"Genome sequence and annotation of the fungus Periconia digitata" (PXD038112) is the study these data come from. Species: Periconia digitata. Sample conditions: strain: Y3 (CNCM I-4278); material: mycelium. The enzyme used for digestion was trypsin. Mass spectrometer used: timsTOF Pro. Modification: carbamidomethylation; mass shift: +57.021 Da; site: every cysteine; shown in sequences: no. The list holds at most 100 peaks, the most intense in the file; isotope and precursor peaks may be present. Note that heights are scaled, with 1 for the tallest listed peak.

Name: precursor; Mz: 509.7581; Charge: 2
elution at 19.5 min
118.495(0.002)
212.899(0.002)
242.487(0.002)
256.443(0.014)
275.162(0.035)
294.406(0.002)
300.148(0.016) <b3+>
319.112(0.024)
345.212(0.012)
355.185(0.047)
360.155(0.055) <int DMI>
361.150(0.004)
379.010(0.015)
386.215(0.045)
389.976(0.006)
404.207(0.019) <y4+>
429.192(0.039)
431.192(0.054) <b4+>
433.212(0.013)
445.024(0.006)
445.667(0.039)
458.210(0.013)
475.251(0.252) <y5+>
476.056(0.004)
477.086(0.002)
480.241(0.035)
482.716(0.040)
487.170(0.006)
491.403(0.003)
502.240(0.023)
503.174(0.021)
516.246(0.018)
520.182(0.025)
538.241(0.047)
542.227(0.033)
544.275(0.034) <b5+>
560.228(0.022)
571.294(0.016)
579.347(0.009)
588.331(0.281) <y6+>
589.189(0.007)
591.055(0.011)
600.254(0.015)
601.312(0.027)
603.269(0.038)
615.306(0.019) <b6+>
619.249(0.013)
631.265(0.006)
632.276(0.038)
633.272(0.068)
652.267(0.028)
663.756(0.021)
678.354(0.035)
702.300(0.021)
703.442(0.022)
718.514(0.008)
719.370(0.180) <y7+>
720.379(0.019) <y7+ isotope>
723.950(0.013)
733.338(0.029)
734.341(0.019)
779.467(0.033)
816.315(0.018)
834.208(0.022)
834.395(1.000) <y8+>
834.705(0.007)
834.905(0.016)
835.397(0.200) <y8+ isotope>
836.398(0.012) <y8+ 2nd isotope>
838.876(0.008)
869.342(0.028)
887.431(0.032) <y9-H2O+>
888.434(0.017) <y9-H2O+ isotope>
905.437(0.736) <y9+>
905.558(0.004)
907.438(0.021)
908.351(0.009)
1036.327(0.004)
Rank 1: IADMIAEAGK (prob. 0.99)
Formula: C43H75N11O15S; Calculated monoisotopic mass: 1017.5165 Da; Error: -14.6 ppm; Matched intensity: 71%; Cleavages seen: 6 of 9; Protein: ATP-dependent 6-phosphofructokinase (PDIGIT_LOCUS13410, A0A9W4XTN0); Residues: 652-661; Species: Periconia digitata; Precursor neutral mass: 1017.502 Da; Peptide ends: one end was not made by the enzyme; Order taken from the database: E7-K10